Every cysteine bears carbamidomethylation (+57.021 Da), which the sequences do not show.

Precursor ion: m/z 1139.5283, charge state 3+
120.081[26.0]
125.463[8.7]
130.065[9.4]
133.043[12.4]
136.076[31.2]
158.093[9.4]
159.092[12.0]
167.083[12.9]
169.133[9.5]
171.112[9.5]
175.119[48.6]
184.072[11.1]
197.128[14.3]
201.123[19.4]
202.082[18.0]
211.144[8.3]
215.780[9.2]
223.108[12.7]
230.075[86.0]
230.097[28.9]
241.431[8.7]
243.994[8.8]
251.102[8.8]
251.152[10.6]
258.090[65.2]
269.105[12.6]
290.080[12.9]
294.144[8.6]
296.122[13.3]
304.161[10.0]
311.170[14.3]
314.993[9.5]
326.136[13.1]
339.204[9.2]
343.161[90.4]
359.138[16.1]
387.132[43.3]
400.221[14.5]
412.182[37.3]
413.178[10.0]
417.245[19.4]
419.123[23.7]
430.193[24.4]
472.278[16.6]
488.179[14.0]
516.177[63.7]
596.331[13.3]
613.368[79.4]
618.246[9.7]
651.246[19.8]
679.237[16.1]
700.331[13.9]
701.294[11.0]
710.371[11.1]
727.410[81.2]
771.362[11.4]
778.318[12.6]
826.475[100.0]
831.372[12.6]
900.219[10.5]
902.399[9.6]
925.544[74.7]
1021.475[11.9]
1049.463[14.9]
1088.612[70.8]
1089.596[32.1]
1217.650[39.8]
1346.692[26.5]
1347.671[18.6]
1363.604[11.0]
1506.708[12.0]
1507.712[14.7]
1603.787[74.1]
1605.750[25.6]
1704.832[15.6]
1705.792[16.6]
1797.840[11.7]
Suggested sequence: NDLSYAGNFLHMMFATPCEEYVVNPVLER (99%)
Formula: C152H226N38O46S3; Bonds covered: 17 of 28
Fragment ions: 120.081 immonium F; 133.043 immonium C(cam); 136.076 immonium Y; 158.093 y1-NH3; 169.133 int. PV-CO; 175.119 y1; 197.128 int. PV; 201.123 int. LS; 202.082 a2; 223.108 int. SY-CO; 230.075 b2; 230.097 int. PC-CO; 251.102 int. SY; 251.152 int. LH; 258.090 int. PC; 269.105 int. HM; 290.080 int. CE; 304.161 y2; 311.170 int. VNP; 326.136 b3-NH3; 343.161 b3; 359.138 int. TPC; 387.132 int. PCE; 400.221 y3-NH3; 412.182 b4-H2O; 417.245 y3; 419.123 int. CEE; 430.193 b4; 488.179 int. TPCE; 516.177 int. PCEE; 596.331 y5-NH3; 613.368 y5; 679.237 int. PCEEY; 727.410 y6; 826.475 y7; 925.544 y8; 1088.612 y9; 1217.650 y10; 1346.692 y11; 1363.604 b12; 1506.708 y12; 1507.712 y12 isotope; 1603.787 y13; 1704.832 y14

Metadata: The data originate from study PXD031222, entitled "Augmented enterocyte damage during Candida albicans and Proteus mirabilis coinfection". The study covers Candida albicans and Proteus mirabilis HI4320. Experimental condition: strain: HI4320; medium: KBM cell culture medium; treatment: none (unconditioned medium); time: 5 h. Digested with trypsin. Run on Q Exactive HF.